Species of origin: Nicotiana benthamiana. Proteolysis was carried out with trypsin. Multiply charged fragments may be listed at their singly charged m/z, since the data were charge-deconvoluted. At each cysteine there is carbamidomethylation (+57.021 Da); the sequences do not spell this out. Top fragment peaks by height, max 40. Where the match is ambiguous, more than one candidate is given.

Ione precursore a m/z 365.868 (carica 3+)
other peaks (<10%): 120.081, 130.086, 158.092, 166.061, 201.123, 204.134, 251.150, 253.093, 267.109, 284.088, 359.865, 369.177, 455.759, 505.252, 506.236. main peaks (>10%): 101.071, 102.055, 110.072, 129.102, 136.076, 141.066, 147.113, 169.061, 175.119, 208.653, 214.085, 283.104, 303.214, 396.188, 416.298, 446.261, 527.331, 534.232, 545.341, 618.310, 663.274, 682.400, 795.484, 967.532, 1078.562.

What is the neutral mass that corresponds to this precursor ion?
The calculation (m/z − 1.00728) × 3 returns 1094.582 Da.

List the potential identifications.
QGDIHELKR (very strong, 99%)

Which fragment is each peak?
175.12  y1
303.21  y2
416.30  y3
208.65  y3^2
545.34  y4
682.40  y5
795.48  y6
455.76  y7^2
967.53  y8
527.33  y4-18
169.06  b2-17
283.10  b3-18
284.09  b3-17
396.19  b4-18
534.23  b5-17
663.27  b6-17
101.07  a1
158.09  a2
359.87  precursor-18^3
251.15  internal-IH
267.11  internal-HE
102.06  E immonium
110.07  H immonium

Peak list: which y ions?
y1, y2, y3, y4, y5, y6, y7 and y8.

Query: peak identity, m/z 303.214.
m/z 303.214 represents y2, namely the last 2 residues (KR), charge 1+.

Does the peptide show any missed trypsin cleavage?
The chain stayed uncut after K8, which makes 1.